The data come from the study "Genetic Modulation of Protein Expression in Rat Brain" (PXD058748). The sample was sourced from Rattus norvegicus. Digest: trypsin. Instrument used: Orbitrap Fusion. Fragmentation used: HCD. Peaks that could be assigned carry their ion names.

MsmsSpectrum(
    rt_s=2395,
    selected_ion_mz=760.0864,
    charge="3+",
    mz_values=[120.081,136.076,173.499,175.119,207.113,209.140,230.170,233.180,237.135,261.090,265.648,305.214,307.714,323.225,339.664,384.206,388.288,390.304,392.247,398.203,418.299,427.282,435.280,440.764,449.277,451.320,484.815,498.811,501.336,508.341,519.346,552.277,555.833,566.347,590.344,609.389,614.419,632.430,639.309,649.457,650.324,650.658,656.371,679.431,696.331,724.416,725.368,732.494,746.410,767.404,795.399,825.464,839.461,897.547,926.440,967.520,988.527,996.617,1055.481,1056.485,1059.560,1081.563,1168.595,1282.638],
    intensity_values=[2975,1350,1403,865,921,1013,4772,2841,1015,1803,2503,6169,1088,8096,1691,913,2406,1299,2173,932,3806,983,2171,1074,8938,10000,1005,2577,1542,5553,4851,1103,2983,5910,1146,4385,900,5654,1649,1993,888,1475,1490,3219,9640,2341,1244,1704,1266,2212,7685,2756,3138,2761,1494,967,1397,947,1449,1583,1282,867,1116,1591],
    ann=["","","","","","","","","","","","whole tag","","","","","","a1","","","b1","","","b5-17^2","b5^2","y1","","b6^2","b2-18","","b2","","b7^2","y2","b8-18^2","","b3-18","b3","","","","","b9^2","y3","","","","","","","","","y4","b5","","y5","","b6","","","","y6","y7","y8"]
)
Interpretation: (tmtpro)-LTLQHVNSNQC(cam)LDK(tmtpro) - 99%
Modifications: a TMTpro tag on the N-terminus, carbamidomethylation on C11 and a TMTpro tag on K14; Elemental formula: C85[13C]14H166N24[15N]4O30S; Mass error: -1.0 ppm; Share of listed intensity explained: 43%; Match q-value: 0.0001; Source protein: Polypeptide N-acetylgalactosaminyltransferase 1 (Galnt1, Q10473); Position in protein: 513-526; Organism: Rattus norvegicus